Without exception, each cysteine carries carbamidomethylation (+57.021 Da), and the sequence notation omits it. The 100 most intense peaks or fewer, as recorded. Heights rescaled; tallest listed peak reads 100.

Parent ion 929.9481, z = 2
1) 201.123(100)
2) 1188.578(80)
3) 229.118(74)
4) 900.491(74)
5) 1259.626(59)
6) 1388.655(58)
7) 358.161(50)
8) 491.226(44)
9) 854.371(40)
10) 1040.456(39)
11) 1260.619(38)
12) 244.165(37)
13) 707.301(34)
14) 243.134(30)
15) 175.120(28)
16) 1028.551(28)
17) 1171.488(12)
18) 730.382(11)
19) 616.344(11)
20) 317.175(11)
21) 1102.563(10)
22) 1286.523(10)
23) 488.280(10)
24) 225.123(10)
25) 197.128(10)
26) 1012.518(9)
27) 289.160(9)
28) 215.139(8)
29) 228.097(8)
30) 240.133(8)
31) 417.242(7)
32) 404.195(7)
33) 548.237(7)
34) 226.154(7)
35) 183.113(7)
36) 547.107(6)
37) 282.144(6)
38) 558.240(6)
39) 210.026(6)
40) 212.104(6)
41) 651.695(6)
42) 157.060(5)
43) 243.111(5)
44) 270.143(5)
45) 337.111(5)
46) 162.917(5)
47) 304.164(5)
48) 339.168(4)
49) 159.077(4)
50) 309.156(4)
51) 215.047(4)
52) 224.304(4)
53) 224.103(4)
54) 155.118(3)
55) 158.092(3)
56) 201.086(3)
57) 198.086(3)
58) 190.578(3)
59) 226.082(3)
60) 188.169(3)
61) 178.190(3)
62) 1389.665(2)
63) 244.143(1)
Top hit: DLEIEACQGLNQALER
Posterior probability: 0.99
Alternatives: -
Mods: only the fixed ones | Elemental formula: C76H127N23O29S | Cleavages seen: 13 of 15 | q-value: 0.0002 | Measured neutral mass: 1857.882 Da
Peak assignments: 175.12 -> y1; 304.16 -> y2; 417.24 -> y3; 488.28 -> y4; 616.34 -> y5; 730.38 -> y6; 900.49 -> y8; 1028.55 -> y9; 1188.58 -> y10; 1259.63 -> y11; 1388.66 -> y12; 229.12 -> b2; 358.16 -> b3; 158.09 -> y1-NH3; 201.12 -> a2; 201.09 -> internal-EA; 215.14 -> internal-LE-CO; 225.12 -> internal-LE-H2O; 243.11 -> internal-NQ; 243.13 -> internal-LE; 1260.62 -> y11 isotope; 1389.67 -> y12 isotope

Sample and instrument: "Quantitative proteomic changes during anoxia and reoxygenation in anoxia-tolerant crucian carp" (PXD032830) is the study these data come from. Recorded for this sample: organism: Carassius carassius. Protease for the digest: trypsin. Mass spectrometer used: Q Exactive.